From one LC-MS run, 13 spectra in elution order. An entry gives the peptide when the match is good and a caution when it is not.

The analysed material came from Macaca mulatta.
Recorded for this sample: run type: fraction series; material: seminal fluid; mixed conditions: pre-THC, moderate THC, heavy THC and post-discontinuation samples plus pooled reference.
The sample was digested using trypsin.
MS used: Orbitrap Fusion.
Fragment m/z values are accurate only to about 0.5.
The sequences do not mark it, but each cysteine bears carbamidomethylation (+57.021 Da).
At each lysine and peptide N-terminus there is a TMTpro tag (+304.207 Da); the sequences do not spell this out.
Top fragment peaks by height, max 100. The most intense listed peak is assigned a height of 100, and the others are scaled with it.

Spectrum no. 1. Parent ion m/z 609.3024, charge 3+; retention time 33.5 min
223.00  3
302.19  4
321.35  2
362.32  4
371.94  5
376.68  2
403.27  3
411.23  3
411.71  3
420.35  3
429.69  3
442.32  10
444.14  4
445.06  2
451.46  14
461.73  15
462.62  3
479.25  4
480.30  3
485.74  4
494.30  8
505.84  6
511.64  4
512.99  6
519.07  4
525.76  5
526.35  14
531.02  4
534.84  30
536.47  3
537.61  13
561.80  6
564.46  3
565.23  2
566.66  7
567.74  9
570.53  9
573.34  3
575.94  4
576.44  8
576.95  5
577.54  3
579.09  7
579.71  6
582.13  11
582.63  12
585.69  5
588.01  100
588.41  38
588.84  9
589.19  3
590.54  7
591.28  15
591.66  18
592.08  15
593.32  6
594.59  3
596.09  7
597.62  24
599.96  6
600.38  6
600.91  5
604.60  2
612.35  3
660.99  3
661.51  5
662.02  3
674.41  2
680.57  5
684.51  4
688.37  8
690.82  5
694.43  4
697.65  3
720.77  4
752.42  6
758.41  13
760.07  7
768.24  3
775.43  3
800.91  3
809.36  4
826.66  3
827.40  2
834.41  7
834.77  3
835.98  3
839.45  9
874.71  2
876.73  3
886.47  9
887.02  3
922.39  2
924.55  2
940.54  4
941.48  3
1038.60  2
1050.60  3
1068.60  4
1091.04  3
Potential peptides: {"HM(ox)YSTQM(ox)CK": 0.99}
Bonds covered: 6 of 8
Source protein: Prostate and testis expressed 4 (PATE4, G7NCX6)
Observed mass: 1824.885 Da
Residues whose order the peaks leave open: M2-Y3, M7-C8
Peak annotations: b6++ (534.84), b5-H2O++ (461.73), y1 (451.46), y3 (758.41), y6++ (537.61), b1 (442.32), y4 (886.47), b4 (839.45), y5++ (494.30), b3 (752.42), b6 (1068.60), b5 (940.54), b5 isotope (941.48)

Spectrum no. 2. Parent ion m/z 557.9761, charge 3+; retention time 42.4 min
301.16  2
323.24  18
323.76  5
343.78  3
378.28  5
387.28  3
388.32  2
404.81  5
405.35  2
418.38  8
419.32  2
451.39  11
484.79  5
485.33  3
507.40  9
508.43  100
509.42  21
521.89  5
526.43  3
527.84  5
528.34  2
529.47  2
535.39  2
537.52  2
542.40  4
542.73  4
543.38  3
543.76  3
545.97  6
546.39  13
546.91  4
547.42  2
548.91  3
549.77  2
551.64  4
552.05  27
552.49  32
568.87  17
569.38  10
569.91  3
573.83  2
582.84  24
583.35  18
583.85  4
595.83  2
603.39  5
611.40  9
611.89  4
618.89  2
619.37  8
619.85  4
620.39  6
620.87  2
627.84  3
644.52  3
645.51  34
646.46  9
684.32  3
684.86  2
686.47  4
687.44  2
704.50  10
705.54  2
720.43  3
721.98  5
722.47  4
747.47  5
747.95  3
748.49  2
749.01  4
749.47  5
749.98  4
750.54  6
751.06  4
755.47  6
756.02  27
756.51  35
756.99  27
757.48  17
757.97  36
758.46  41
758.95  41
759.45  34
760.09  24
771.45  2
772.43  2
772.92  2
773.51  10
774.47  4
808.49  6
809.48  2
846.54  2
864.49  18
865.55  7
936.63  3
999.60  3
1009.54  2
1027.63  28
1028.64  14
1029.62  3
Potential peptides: {"IQGTCYHGK": 0.99}
Bonds covered: 8 of 8
Source protein: Beta-defensin 1 (DEFB1, O18794)
Observed mass: 1670.906 Da
Residues whose order the peaks leave open: none
Peak annotations: y2 (508.43), y3 (645.51), b6 (1027.63), precursor-H2O+++ (552.05), b7++ (582.84), y2 isotope (509.42), b5 (864.49), y3++ (323.24), b6 isotope (1028.64), b2 (546.39), y1 (451.39), b4 (704.50), b8++ (611.40), y3 isotope (646.46), b1 (418.38), b5 isotope (865.55), y4 (808.49), y4++ (404.81), b3 (603.39), y5++ (484.79), y8++ (627.84), b4 isotope (705.54), y6++ (535.39), b1 isotope (419.32), y4 isotope (809.48)

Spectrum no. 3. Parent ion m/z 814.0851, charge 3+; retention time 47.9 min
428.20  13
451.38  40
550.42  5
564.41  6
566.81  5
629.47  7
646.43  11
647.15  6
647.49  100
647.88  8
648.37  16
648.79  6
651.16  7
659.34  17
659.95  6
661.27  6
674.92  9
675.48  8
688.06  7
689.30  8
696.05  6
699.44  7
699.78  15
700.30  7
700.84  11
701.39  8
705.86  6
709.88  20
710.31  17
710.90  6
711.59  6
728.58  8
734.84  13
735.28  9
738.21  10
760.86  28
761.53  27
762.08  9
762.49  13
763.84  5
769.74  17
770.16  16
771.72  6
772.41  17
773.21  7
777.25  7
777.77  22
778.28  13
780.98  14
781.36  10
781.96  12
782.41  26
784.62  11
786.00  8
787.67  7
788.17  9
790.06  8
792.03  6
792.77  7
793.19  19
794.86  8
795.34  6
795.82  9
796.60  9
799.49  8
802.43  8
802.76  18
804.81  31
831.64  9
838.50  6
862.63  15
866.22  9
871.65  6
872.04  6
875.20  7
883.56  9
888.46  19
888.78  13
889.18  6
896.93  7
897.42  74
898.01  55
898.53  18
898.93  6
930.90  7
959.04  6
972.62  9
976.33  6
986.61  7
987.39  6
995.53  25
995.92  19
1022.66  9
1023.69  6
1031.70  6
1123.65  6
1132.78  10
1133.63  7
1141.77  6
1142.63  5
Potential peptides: {"HCVATVCGQTCTNPVK": 0.99}
Bonds covered: 11 of 15
Observed mass: 2439.233 Da
Residues whose order the peaks leave open: H1-V3, C7-Q9
Peak annotations: y3 (647.49), b13++ (897.42), y1 (451.38), y4 (761.53), b15++ (995.53), b10++ (709.88), b4 (772.41), b9++ (659.34), y5 (862.63), y10++ (734.84), y11++ (784.62), b6 (972.62), y6 (1022.66), b3 (701.39), b11++ (790.06), y3-H2O (629.47), b4 isotope (773.21), y7 (1123.65), y6 isotope (1023.69), y2 (550.42)

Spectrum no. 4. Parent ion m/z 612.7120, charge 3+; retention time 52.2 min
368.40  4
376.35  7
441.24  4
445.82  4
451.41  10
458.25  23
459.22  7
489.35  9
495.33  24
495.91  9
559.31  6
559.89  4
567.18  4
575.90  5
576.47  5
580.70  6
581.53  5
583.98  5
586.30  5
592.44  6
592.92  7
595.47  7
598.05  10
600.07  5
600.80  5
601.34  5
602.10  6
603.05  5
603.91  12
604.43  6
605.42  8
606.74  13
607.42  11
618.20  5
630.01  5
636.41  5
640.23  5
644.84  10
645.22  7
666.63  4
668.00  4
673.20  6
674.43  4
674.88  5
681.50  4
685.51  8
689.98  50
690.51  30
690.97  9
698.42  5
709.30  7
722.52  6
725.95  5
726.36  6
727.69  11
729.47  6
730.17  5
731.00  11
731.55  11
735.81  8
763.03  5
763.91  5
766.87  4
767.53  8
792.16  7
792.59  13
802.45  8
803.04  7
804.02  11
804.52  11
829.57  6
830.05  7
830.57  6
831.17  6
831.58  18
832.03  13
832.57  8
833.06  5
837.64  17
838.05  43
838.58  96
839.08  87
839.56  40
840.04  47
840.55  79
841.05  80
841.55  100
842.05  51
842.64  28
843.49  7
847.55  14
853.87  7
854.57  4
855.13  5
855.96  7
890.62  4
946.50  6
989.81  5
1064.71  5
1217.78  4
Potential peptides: {"AIQTEVKPSVR": 0.90}
Bonds covered: 6 of 10
Source protein: Endothelial lipase (LIPG, F6QUF1)
Observed mass: 1835.114 Da
Residues whose order the peaks leave open: Q3-E5, P8-V10
Peak annotations: b7++ (689.98), y6++ (495.33), y4 (458.25), b10++ (831.58), b5 (847.55), precursor-H2O+++ (606.74), y10++ (731.00), b2 (489.35), b1 (376.35), y4 isotope (459.22), b6 (946.50), y5 (890.62)

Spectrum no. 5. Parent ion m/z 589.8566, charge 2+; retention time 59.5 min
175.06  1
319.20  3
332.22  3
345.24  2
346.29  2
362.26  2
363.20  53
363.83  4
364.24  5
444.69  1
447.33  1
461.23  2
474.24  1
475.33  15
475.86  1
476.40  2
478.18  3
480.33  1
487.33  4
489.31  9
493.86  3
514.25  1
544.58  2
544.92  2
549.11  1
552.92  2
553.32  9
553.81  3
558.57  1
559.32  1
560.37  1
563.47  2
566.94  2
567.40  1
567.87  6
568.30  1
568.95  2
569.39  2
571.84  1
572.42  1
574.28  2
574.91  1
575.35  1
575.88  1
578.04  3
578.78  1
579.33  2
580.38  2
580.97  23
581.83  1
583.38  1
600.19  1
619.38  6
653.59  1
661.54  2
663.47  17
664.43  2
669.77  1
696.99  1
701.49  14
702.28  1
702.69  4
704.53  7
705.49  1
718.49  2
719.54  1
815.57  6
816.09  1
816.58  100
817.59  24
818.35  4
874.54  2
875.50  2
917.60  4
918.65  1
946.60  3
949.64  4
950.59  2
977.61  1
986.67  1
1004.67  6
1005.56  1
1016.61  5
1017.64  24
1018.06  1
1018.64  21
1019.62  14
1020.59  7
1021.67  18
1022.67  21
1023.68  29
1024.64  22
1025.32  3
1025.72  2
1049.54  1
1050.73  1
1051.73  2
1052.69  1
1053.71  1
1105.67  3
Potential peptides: {"GILIDTSR": 0.50, "GLLLDTSR": 0.50}
Observed mass: 1177.699 Da
Peak annotations (first sequence): b5 (816.58), y3 (363.20), precursor-H2O++ (580.97), b2 (475.33), b4 (701.49), y6 (704.53), b7 (1004.67), b6 (917.60), y4 (478.18), y3-H2O (345.24), y4-NH3 (461.23), b1 (362.26), b7 isotope (1005.56), y6 isotope (705.49), b6 isotope (918.65)

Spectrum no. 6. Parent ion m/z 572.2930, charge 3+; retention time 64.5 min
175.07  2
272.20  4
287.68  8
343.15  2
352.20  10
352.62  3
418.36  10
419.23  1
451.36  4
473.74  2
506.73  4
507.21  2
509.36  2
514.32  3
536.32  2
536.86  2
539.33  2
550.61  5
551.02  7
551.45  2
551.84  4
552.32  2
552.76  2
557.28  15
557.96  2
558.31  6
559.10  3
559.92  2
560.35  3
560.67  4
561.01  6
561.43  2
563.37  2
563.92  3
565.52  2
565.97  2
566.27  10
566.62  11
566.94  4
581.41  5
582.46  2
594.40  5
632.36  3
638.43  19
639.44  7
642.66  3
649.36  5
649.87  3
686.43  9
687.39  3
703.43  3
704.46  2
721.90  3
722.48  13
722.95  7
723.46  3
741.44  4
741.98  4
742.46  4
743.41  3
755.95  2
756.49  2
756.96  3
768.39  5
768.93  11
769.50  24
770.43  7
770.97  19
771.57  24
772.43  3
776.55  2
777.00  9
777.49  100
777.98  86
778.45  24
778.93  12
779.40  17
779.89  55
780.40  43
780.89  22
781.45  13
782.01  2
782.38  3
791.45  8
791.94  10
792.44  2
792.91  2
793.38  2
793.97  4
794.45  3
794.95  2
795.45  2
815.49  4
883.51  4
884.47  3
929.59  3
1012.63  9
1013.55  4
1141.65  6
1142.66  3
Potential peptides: {"LYGMNEEGWRR": 0.99}
Bonds covered: 8 of 10
Observed mass: 1713.857 Da
Residues whose order the peaks leave open: G8-R10
Peak annotations: b4 (769.50), b3 (638.43), b10++ (770.97), y4-NH3 (557.28), precursor-H2O+++ (566.62), y5++ (352.20), b1 (418.36), b6 (1012.63), y5-NH3 (686.43), y4++ (287.68), b3 isotope (639.44), b4 isotope (770.43), b7 (1141.65), y10++ (649.36), b2 (581.41), b6 isotope (1013.55), b5 (883.51), y5 (703.43), b7 isotope (1142.66), y5-NH3 isotope (687.39), b5 isotope (884.47), y8++ (539.33), y7++ (473.74), b2 isotope (582.46), b1 isotope (419.23)

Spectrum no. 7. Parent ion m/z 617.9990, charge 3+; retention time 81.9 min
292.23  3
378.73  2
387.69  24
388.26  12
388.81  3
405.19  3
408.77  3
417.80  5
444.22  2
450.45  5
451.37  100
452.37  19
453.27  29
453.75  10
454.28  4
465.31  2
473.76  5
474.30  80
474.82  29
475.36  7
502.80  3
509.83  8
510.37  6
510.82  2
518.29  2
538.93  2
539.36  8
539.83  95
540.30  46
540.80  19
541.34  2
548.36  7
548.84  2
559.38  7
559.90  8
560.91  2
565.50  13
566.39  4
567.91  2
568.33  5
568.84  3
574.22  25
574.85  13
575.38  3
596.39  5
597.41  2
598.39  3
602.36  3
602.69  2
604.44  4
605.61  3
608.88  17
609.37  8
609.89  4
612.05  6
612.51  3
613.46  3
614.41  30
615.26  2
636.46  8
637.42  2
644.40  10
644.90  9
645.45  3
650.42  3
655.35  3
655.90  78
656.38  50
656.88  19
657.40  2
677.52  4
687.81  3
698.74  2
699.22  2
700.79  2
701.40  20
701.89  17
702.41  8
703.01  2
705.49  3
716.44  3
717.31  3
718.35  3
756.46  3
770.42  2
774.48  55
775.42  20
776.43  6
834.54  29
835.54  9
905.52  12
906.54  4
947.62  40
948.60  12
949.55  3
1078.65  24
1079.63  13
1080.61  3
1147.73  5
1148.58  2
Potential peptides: {"VEATEIMCYK": 0.99}
Bonds covered: 7 of 9
Source protein: Prostate and testis expressed 2 (PATE2, A0A1D5QFY0)
Observed mass: 1850.975 Da
Residues whose order the peaks leave open: V1-A3
Peak annotations: y1 (451.37), b7++ (539.83), b6++ (474.30), y3 (774.48), b6 (947.62), y2 (614.41), y4++ (453.27), b5 (834.54), y6++ (574.22), y3++ (387.69), b7 (1078.65), y3 isotope (775.42), b9++ (701.40), y1 isotope (452.37), y6-H2O++ (565.50), b7 isotope (1079.63), b6 isotope (948.60), y4 (905.52), b5 isotope (835.54), y5++ (509.83), b5++ (417.80), y6 (1147.73), y4 isotope (906.54), b3 (604.44), y3-H2O (756.46), b4 (705.49), y2 isotope (615.26), y6 isotope (1148.58)

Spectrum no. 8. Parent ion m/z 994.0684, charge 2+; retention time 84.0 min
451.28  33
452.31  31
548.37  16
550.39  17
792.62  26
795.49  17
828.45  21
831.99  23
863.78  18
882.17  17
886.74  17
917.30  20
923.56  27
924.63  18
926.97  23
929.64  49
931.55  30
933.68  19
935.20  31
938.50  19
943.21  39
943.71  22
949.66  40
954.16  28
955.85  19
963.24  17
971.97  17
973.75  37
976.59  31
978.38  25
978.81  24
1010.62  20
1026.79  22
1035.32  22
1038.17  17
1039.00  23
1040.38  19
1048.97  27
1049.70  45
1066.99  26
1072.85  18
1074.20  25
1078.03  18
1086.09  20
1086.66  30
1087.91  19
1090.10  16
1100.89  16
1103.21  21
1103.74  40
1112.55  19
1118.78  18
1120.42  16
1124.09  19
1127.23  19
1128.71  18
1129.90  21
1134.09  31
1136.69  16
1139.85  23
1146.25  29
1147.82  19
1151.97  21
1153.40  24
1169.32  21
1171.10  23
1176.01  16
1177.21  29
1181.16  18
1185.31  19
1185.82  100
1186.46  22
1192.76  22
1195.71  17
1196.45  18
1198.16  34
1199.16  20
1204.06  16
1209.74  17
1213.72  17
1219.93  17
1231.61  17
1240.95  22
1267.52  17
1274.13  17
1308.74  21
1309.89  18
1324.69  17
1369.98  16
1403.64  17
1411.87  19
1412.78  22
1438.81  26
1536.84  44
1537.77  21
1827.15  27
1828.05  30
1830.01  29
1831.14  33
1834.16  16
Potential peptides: {"FTELQSGQLEVK": 0.90}
Bonds covered: 7 of 11
Observed mass: 1986.122 Da
Residues whose order the peaks leave open: F1-L4, G7-Q8
Peak annotations: b7-H2O (1049.70), b11 (1536.84), y1 (451.28), b5 (923.56), y4 (792.62), y8 (1192.76), b11 isotope (1537.77), b9 (1308.74), b6 (1010.62), b9 isotope (1309.89), b5 isotope (924.63), b4 (795.49), y2 (550.39), b8 (1195.71)

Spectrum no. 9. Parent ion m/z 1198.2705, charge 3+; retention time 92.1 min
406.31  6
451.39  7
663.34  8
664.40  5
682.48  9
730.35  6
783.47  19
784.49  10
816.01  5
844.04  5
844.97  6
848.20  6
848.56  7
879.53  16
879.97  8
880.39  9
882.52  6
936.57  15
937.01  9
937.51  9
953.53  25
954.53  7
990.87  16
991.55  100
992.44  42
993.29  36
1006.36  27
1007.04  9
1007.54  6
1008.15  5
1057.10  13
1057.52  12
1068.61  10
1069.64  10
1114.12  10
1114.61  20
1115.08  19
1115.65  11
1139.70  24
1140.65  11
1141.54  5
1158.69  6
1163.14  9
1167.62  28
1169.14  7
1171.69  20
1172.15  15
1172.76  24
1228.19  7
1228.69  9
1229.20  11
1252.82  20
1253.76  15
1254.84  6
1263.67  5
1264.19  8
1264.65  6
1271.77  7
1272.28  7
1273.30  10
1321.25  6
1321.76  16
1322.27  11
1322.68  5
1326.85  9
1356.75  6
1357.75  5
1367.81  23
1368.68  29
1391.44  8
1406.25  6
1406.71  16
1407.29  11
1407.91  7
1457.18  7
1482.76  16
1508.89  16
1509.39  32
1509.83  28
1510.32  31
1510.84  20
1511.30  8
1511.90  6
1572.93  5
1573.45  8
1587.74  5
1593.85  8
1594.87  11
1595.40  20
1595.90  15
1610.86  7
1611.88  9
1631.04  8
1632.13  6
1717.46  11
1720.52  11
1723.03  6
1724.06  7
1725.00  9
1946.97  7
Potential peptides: {"TPGAVNACHISCNALLQDNIADAVTCAK": 0.99}
Bonds covered: 16 of 27
Source protein: Lysozyme C (LYZ, P30201)
Observed mass: 3591.790 Da
Residues whose order the peaks leave open: P2-V5, N6-I10, S11-C12, L16-D18, C26-A27
Peak annotations: y6 (953.53), y8 (1139.70), y9 (1252.82), y4 (783.47), b14++ (879.53), y9 isotope (1253.76), b8-H2O or y27-H2O+++ (1057.52), y8 isotope (1140.65), b18++ (1114.12), y4 isotope (784.49), y7 (1068.61), y3 (682.48), b10++ (663.34), y6 isotope (954.53), y1 (451.39), y13 isotope (1724.06), y5 (882.52), y13 (1723.03), b1 (406.31), b5 (730.35), b13++ (844.04), b12 (1572.93)

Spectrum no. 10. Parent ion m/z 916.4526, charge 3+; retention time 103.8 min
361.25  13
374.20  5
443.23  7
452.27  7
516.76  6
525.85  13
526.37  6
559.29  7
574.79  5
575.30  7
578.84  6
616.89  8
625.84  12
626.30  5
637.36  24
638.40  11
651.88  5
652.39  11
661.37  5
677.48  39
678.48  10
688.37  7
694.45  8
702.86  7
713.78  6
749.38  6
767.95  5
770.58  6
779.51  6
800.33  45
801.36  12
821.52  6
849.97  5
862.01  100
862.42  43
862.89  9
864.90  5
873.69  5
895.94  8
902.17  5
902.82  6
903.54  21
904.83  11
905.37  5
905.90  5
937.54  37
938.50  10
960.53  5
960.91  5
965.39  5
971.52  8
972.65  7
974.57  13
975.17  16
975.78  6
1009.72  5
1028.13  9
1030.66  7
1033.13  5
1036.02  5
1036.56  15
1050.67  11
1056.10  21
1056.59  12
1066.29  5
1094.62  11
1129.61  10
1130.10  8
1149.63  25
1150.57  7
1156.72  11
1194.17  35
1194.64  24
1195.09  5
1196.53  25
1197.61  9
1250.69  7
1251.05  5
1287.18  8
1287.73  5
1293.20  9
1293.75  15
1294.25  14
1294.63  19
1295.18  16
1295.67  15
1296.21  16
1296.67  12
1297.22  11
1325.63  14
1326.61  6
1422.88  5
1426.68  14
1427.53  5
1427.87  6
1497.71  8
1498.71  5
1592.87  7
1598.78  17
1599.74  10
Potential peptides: {"TLGTPEFVTATECVHYFEWR": 0.99}
Bonds covered: 15 of 19
Observed mass: 2746.336 Da
Residues whose order the peaks leave open: T1-T4, P5-E6
Peak annotations: y5 (800.33), b4 (677.48), y6 (937.54), b18++ (1194.17), y8 (1196.53), b8 (1149.63), y4 (637.36), b16++ (1056.10), b6 (903.54), y12 (1598.78), y7 (1036.56), y9 (1325.63), y10 (1426.68), b15++ (974.57), y2 (361.25), b7++ (525.85), y5 isotope (801.36), b7 (1050.67), y4 isotope (638.40), b10-H2O++ (652.39), y12 isotope (1599.74), y6 isotope (938.50), b17++ (1129.61), b4 isotope (678.48), y8 isotope (1197.61), y11 (1497.71), b19++ (1287.18), b9 (1250.69), b8 isotope (1150.57), y11++ (749.38), y10++ (713.78), y9 isotope (1326.61), y11 isotope (1498.71), y16++ (1036.02), b11 (1422.88), y10 isotope (1427.53)

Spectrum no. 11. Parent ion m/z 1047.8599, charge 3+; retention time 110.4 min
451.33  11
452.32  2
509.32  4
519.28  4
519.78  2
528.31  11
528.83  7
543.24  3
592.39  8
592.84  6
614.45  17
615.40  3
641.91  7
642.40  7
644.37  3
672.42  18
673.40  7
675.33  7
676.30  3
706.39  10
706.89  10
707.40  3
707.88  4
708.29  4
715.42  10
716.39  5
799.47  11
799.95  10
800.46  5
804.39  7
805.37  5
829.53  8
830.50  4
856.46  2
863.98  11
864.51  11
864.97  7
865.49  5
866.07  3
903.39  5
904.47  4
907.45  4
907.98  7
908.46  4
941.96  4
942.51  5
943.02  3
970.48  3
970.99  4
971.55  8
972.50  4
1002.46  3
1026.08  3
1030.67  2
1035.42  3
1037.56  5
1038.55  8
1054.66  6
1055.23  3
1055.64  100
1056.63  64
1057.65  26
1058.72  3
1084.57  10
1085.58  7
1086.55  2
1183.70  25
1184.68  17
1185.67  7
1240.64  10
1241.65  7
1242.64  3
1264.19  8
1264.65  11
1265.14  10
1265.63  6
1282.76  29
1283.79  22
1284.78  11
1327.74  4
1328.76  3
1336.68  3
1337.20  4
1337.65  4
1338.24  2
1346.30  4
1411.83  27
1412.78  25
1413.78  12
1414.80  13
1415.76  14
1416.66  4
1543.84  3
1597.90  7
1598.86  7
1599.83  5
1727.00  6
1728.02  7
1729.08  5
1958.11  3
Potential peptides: unidentified
Observed mass: 3140.558 Da

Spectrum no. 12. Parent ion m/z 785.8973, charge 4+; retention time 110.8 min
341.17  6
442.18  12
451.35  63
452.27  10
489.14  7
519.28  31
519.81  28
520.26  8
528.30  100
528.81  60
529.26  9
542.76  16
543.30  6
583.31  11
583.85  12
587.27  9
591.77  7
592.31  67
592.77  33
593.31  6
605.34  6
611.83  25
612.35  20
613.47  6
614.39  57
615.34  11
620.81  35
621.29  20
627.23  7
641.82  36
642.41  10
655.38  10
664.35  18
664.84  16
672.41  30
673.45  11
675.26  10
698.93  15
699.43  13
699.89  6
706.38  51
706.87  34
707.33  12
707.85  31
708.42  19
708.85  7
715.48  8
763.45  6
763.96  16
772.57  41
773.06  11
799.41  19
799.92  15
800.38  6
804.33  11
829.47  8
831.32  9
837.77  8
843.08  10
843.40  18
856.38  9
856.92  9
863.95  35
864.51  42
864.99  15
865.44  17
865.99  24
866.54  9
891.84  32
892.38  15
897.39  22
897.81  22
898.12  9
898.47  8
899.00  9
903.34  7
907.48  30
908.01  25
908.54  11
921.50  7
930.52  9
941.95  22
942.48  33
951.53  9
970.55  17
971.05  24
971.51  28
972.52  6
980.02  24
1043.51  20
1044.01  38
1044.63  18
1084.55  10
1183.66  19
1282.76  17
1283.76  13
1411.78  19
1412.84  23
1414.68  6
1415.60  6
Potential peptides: {"GFYPSDIVVEWESSGQPENTYK": 0.99}
Bonds covered: 15 of 21
Observed mass: 3139.560 Da
Residues whose order the peaks leave open: G1-Y3, P4-S5, G15-Q16, P17-E18
Peak annotations: y6++ (528.30), y7++ or b8++ (592.31), y1 (451.35), y2 (614.39), y11++ (772.57), b16++ (1044.01), b12++ (863.95), y8++ (620.81), b13++ (907.48), b3 (672.41), b6 (971.51), b11++ (799.41), b10 (1411.78), y7 or b8 (1183.66), b15-H2O++ or y14-H2O++ (970.55), b9 (1282.76), b9 isotope (1283.76), b3 isotope (673.45), y2 isotope (615.34), b7 (1084.55), y1 isotope (452.27), b5 (856.38), y4 (829.47), y3 (715.48), y10 (1414.68), b6 isotope (972.52), y10 isotope (1415.60), y11-H2O++ (763.45)

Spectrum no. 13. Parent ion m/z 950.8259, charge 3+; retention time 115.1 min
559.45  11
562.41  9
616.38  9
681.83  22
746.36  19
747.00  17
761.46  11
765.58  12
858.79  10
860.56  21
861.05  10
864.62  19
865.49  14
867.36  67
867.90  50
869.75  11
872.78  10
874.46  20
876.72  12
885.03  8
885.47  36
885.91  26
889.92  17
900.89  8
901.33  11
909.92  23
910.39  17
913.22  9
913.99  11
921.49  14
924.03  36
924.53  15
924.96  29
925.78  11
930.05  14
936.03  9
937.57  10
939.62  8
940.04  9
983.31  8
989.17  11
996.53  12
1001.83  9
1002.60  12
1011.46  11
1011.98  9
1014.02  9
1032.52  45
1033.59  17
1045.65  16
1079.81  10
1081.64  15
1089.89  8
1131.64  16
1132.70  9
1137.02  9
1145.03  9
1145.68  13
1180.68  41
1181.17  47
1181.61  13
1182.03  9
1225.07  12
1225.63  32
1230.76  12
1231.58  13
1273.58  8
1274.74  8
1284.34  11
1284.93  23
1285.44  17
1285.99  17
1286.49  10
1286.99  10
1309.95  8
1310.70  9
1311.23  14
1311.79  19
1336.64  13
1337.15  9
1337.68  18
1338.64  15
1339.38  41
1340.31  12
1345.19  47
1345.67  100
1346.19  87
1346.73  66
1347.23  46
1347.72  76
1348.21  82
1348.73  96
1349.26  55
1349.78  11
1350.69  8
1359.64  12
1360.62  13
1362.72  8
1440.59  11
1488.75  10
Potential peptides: {"WAQALQEVEESSRPYLQEVQR": 0.99}
Bonds covered: 11 of 20
Observed mass: 2849.456 Da
Residues whose order the peaks leave open: Q3-A4, S11-R13, P14-E18, V19-R21
Peak annotations: y8 (1032.52), y20++ (1180.68), b13++ (909.92), y11++ (681.83), y14++ (860.56), b5 (874.46), y12++ (746.36), y8 isotope (1033.59), y17++ (1045.65), b7 (1131.64), b18++ (1225.07), b6 (1002.60), b8 (1230.76), b9 (1359.64), b4 (761.46), y16++ (989.17), b10 (1488.75), y19++ (1145.03), b2 (562.41), b7 isotope (1132.70), y11 (1362.72)